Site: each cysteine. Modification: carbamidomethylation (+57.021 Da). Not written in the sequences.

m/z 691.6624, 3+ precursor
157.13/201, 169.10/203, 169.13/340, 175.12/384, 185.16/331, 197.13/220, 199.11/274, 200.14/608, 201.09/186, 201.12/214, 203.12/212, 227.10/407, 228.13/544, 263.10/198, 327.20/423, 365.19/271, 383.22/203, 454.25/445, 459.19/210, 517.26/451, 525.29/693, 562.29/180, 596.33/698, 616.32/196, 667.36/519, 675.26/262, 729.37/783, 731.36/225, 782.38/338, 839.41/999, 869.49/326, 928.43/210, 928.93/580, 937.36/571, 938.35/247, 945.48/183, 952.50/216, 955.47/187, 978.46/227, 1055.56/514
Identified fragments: y(1) (175.12) | y(4) (454.25) | y(5) (525.29) | y(6) (596.33) | y(7) (667.36) | y(8) (782.38) | y(9) (839.41) | y(10) (952.50) | a(2) (157.13) | int. PVM(ox)D (459.19)
Rank 1: IAPVM(ox)DSEFDLGDAAAAHAR (highly likely, 90%)
Error: +1.0 ppm | Intensity explained: 32% | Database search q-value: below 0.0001 | Species: Ruegeria pomeroyi | Observed mass: 2071.965 Da

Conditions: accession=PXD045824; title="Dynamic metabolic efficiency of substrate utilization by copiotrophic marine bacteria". Species in the dataset: Alteromonas macleodii and Ruegeria pomeroyi DSS-3. Recorded for this sample: strain: DSS-3; material: cells; medium: glucose + acetate. Digested with trypsin. Instrument = Orbitrap Fusion.